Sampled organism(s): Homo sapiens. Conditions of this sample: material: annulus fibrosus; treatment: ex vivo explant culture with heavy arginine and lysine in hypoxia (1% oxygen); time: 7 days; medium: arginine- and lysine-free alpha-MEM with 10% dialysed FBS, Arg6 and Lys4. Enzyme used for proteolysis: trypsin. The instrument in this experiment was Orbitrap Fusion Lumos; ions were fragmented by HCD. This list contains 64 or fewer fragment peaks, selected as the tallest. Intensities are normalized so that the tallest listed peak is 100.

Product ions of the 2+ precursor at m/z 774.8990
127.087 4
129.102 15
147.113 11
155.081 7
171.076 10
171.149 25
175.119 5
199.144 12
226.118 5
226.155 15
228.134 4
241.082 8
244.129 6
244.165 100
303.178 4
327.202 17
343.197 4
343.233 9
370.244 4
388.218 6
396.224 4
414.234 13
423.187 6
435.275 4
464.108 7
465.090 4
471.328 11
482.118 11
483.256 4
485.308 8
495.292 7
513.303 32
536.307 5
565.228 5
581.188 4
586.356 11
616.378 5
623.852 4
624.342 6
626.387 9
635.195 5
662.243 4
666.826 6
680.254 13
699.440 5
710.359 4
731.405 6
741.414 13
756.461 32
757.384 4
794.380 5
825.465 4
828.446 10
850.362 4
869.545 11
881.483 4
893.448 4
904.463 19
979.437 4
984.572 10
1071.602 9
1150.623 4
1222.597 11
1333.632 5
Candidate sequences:
1. VVQC(+47.98)SDLGLDKVPK (prob. 0.90)
Error: -2.0 ppm | Intensity explained: 62% | Source protein: Decorin (DCN, P07585) | Residues: 64-77 | Species: Homo sapiens | Order taken from the database: none
Identified fragments:
147.113  y1
244.165  y2
343.233  y3
471.328  y4
586.356  y5
699.440  y6
756.461  y7
869.545  y8
435.275  y8(2+)
984.572  y9
1071.602  y10
536.307  y10(2+)
1222.597  y11
199.144  b2
327.202  b3
565.228  b5
680.254  b6
850.362  b8
129.102  y1-H2O
226.155  y2-H2O
1333.632  y12-NH3
666.826  y12-H2O(2+)
662.243  b6-H2O
171.149  a2
228.134  int. VQ
244.129  int. DK
343.197  int. DKV
414.234  int. GLDK
482.118  int. QC(+47.98)SD